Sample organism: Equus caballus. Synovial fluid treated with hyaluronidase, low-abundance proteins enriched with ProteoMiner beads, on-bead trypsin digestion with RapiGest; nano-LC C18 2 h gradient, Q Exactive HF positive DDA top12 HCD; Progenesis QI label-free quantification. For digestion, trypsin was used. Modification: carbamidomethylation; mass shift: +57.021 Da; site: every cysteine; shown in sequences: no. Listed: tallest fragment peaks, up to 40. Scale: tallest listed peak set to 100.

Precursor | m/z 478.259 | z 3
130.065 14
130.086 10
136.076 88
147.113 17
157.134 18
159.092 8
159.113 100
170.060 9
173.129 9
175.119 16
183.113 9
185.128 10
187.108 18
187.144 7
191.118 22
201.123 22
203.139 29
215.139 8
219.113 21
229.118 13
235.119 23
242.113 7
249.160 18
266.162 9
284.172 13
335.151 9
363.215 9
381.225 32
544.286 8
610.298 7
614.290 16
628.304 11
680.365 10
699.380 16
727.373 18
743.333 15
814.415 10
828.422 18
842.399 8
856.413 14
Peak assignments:
- y1 +K, 147.11
- y2 +H, 284.17
- y3 +P, 381.23
- y3 2+, 191.12
- y4 +Y, 544.29
- y7 +NGV, 814.42
- b2 +SV, 187.11
- y1-NH3, 130.09
- y2-H2O, 266.16
- y3-H2O, 363.22
- a2, 159.11
- internal AL-CO, 157.13
- internal AL, 185.13
- internal LT-CO, 187.14
- internal LT, 215.14
- internal FA, 219.11
- internal PH, 235.12
- Imm-Y, 136.08
Best match: SVFALTNGVYPHK
Confidence: 0.99
Modifications: none | Theoretical neutral mass: 1431.7510 Da | Matched intensity: 59% | Backbone bonds with an ion: 6 of 12 | Neutral mass: 1431.755 Da | Order taken from the database: S1-V2, F3-T6, N7-V9